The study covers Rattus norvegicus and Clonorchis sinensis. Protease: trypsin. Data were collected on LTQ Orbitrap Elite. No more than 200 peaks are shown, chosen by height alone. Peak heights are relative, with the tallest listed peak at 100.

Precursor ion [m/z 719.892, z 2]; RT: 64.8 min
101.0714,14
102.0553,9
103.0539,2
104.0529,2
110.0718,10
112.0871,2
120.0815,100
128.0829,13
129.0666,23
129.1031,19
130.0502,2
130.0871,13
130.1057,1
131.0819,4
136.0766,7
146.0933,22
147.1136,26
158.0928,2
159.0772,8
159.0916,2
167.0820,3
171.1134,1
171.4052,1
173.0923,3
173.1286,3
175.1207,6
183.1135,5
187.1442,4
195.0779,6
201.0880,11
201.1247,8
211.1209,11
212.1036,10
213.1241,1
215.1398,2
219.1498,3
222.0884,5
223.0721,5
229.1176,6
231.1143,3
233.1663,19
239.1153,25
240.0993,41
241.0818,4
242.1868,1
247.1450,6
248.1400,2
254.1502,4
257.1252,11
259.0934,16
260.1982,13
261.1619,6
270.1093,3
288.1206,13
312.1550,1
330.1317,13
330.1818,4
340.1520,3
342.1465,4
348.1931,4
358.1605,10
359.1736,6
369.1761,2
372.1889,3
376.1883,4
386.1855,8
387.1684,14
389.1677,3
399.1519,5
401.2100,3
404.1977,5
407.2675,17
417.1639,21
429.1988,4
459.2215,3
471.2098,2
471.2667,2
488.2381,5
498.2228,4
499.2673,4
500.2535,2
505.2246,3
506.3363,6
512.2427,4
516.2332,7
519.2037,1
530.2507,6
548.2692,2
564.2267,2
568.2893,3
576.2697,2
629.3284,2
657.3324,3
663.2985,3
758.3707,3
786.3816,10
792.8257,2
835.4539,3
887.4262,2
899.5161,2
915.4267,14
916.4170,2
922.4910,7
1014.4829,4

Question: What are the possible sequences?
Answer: QQFLSAEEVFIK
Match probability: 99%
Alternative assignments: none in contention

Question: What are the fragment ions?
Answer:
* 147.1136 = y1
* 260.1982 = y2
* 407.2675 = y3
* 506.3363 = y4
* 835.4539 = y7
* 922.4910 = y8
* 257.1252 = b2
* 404.1977 = b3
* 129.1031 = y1-18
* 130.0871 = y1-17
* 242.1868 = y2-18
* 239.1153 = b2-18
* 240.0993 = b2-17
* 386.1855 = b3-18
* 387.1684 = b3-17
* 499.2673 = b4-18
* 500.2535 = b4-17
* 657.3324 = b6-18
* 786.3816 = b7-18
* 915.4267 = b8-18
* 916.4170 = b8-17
* 101.0714 = a1
* 131.0819 = SA-28 internal
* 159.0772 = SA internal
* 173.0923 = AE-28 internal
* 173.1286 = LS-28 internal
* 183.1135 = LS-18 internal
* 201.0880 = AE internal
* 201.1247 = LS internal
* 219.1498 = VF-28 internal
* 229.1176 = EV internal
* 233.1663 = FL-28 internal
* 241.0818 = EE-18 internal
* 247.1450 = VF internal
* 259.0934 = EE internal
* 261.1619 = FL internal
* 270.1093 = SAE-18 internal
* 288.1206 = SAE internal
* 330.1317 = AEE internal
* 330.1818 = FLS-18 internal
* 340.1520 = EEV-18 internal
* 348.1931 = FLS internal
* 358.1605 = EEV internal
* 376.1883 = EVF internal
* 417.1639 = SAEE internal
* 429.1988 = AEEV internal
* 102.0553 = E immonium
* 120.0815 = F immonium
* 130.1057 = y1-18 iso1

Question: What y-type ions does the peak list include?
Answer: y1, y2, y3, y4, y7 and y8.

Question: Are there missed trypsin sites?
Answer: No.